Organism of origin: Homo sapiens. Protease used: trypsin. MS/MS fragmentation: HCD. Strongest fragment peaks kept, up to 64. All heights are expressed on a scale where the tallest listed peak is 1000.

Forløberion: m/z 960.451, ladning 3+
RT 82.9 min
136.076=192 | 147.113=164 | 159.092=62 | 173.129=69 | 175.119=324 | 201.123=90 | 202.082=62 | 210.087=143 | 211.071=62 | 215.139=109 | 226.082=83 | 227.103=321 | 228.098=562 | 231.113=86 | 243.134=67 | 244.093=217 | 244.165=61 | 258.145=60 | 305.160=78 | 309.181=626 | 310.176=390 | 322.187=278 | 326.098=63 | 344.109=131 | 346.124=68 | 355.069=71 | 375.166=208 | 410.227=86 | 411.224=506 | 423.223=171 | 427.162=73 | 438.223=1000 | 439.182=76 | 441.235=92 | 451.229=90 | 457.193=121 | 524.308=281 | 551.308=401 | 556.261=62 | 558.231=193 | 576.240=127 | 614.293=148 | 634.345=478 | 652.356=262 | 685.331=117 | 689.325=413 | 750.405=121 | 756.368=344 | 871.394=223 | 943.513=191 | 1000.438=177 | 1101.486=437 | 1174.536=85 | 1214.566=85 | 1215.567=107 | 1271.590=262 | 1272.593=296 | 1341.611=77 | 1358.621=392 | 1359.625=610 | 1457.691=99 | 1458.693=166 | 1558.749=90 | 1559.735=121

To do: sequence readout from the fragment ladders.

The precursor m/z of 960.451 at charge 3+ translates to a neutral mass of 2878.331 Da.

y ladder, read from the C-terminal end, beginning with water plus a proton (19.018):
y1 175.119: +156.101 = R
y2 322.187: +147.068 = F
y3 451.229: +129.042 = E
y4 614.293: +163.064 = Y
y5 685.331: +71.038 = A
y6 756.368: +71.037 = A
y7 871.394: +115.026 = D
y8 1000.438: +129.044 = E
y9 1101.486: +101.048 = T
y10 1214.566: +113.080 = L/I
y11 1271.590: +57.024 = G
y12 1358.621: +87.031 = S
y13 1457.691: +99.070 = V
y14 1558.749: +101.058 = T
The last y ion falls 1320.59 short of MH+, which corresponds to unidentified residues

Reading the b ions from the N-terminus, with a proton (1.007) as the start:
b(n) 228.098: +227.091 = unidentified residues
b(n) 375.166: +147.068 = F
b(n) 576.240: +201.074 = a gap that could be N + S
b(n) 689.325: +113.085 = L/I
b(n) 1174.536: +485.211 = unidentified residues

Across the two ladders, b 1174.536 to the complement of y 1558.749: 147.06 = F

The steps fix <gap 227.091>F<gap 201.074>L<gap 485.211>FTVSGLTEDAAYEFR, where a mass stands for residues that they leave open. I and L are not distinguished.

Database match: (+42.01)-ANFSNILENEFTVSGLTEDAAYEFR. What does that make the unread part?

227.091: (+42.01)-AN, 227.091 by calculation
201.074: SN, 201.075 by calculation
485.211: LENE, 485.212 by calculation
The whole peptide comes to 2878.330 Da, against 2878.331 measured.

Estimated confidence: almost certain
Assignments:
mz,ion
175.119,y1
322.187,y2
451.229,y3
614.293,y4
685.331,y5
756.368,y6
871.394,y7
1000.438,y8
1101.486,y9
1214.566,y10
1271.590,y11
1358.621,y12
1457.691,y13
1558.749,y14
228.098,b2
375.166,b3
576.240,b5
689.325,b6
1174.536,b10
305.160,y2-NH3
210.087,b2-H2O
211.071,b2-NH3
558.231,b5-H2O
258.145,int(SGL)
346.124,int(TED)
136.076,imm. Y
1215.567,y10 isotope
1272.593,y11 isotope
1359.625,y12 isotope
1458.693,y13 isotope